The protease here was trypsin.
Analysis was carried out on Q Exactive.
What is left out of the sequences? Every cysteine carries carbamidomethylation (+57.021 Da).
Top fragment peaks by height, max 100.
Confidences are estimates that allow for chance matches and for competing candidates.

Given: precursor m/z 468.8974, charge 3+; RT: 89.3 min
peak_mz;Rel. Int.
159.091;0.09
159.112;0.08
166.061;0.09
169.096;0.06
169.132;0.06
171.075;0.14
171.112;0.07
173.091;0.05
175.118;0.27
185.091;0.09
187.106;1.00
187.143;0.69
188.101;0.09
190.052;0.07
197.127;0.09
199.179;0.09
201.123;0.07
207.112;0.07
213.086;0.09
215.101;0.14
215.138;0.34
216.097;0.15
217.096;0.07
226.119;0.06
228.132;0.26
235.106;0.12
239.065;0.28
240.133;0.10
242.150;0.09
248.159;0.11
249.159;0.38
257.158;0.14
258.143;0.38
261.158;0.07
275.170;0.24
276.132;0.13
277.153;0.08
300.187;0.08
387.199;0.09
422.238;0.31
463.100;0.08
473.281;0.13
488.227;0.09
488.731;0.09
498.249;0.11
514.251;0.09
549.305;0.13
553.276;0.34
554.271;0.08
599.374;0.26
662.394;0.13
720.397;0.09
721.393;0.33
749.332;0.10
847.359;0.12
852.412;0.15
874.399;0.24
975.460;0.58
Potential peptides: {"NTTITGLEMFQK with a sodium ion in place of a proton (+21.982 Da) (unlocalised)": "90%"}
Annotation:
a(2)	188.101
b(2)	216.097
y(2)-H2O	257.158
y(2)-NH3	258.143
y(2)	275.170
y(3)	422.238
y(8) 2+	488.227
y(8) 2+ M+1	488.731
b(5)-NH3	514.251
y(4)	553.276
b(8)	852.412
y(7)	874.399
y(8)	975.460